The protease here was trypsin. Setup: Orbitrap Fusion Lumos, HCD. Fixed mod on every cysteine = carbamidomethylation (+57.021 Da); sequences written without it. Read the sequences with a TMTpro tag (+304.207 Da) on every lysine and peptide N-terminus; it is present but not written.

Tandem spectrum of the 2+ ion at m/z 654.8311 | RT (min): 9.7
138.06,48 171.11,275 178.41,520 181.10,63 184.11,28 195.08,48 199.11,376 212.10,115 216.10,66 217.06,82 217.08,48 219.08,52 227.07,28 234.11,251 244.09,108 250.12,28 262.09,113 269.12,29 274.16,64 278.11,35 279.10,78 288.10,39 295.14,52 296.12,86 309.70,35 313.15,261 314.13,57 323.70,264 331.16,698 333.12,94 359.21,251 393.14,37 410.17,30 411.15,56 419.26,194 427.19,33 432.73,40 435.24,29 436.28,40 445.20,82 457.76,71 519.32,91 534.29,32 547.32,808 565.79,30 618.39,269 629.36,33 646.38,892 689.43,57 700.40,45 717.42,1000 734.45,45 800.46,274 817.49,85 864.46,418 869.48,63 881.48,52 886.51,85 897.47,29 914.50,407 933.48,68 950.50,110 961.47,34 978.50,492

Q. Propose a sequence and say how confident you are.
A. NQVAM(ox)NPTN
How sure: very high, 99%
Competing matches: none found

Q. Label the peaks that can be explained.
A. {"171.11": "VA internal", "181.10": "PT-H2O internal", "184.11": "NP-CO internal", "199.11": "PT internal", "212.10": "NP internal", "216.10": "y2-H2O", "217.08": "y2-NH3", "219.08": "AM(ox) internal", "234.11": "y2", "262.09": "M(ox)N internal", "313.15": "y3-H2O", "314.13": "y3-NH3", "331.16": "y3", "333.12": "AM(ox)N internal", "419.26": "b1", "427.19": "y4-H2O", "445.20": "y4", "519.32": "a2", "547.32": "b2", "618.39": "a3", "629.36": "b3-NH3", "646.38": "b3", "689.43": "a4", "700.40": "b4-NH3", "717.42": "b4", "800.46": "b5-CH4SO", "864.46": "b5", "914.50": "b6-CH4SO", "950.50": "a6", "961.47": "b6-NH3", "978.50": "b6"}

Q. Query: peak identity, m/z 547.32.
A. It is b2 at m/z 547.32: the first 2 residues (NQ), charge 1+.